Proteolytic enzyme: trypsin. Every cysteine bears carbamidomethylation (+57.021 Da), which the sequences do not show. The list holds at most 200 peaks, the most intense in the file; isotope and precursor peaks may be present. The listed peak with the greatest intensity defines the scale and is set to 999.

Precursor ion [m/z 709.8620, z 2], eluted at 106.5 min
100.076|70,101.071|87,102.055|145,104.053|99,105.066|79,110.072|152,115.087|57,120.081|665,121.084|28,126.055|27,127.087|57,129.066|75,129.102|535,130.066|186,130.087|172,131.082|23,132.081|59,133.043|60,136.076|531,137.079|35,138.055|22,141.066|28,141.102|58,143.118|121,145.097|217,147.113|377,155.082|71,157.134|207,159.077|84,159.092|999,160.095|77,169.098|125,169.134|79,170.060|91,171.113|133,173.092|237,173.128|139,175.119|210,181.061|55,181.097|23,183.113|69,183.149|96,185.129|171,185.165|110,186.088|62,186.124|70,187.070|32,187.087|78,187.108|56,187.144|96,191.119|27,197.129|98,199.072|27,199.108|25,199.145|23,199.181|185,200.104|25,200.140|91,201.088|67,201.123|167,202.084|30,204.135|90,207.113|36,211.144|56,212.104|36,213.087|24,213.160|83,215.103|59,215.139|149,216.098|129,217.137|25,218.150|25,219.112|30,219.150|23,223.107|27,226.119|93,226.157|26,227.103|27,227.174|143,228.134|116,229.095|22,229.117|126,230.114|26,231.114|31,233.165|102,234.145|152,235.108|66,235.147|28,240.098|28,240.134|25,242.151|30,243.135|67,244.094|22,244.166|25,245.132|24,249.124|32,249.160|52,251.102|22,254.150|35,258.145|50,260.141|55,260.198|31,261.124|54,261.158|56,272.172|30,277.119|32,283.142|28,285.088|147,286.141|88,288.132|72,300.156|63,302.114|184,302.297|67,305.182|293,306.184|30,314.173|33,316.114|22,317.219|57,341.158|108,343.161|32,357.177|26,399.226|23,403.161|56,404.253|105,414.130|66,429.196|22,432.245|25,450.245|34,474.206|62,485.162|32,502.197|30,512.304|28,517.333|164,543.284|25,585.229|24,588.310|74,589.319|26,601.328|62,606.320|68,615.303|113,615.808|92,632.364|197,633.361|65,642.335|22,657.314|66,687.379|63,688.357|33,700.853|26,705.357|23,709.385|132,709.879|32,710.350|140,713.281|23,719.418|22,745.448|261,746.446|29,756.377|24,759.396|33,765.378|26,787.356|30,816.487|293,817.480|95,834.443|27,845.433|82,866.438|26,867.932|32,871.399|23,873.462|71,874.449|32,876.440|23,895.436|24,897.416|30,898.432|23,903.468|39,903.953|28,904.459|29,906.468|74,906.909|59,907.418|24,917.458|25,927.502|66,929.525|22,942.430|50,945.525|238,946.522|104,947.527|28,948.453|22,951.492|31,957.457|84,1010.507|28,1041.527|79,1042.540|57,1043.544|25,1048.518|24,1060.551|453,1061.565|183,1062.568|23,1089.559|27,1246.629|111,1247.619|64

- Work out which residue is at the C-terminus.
  Lysine, written K.

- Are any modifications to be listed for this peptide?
  No reportable modification.

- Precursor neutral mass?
  That works out to 1417.709 Da: (m/z − 1.00728) × 2.

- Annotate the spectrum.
  147.113,y1+ +K
234.145,y2+ +S
305.182,y3+ +A
404.253,y4+ +V
517.333,y5+ +L
632.364,y6+ +D
745.448,y7+ +L
816.487,y8+ +A
945.525,y9+ +E
1060.551,y10+ +D
1246.629,y11+ +W
173.092,b2+ +AT
474.206,b4+ +WD
787.356,b7+ +EAL
129.102,y1-H2O+
130.087,y1-NH3+
927.502,y9-H2O+
615.303,y11-NH3++
155.082,b2-H2O+
341.158,b3-H2O+
585.229,b5-H2O+
145.097,a2+
700.853,prec-H2O++
240.134,VAS-H2O internal
258.145,VAS internal
300.156,ALD internal
314.173,EAL internal
316.114,DEA internal
399.226,DLVA internal
403.161,TWD internal
429.196,DEAL internal
502.197,WDEA internal
102.055,imm E
159.092,imm W
160.095,imm W iso1
235.147,y2+ iso1
306.184,y3+ iso1
615.808,y11-NH3++ iso1
746.446,y7+ iso1
946.522,y9+ iso1
947.527,y9+ iso2

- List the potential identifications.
  ATWDEALDLVASK
Conf.: 99%
Other contenders: none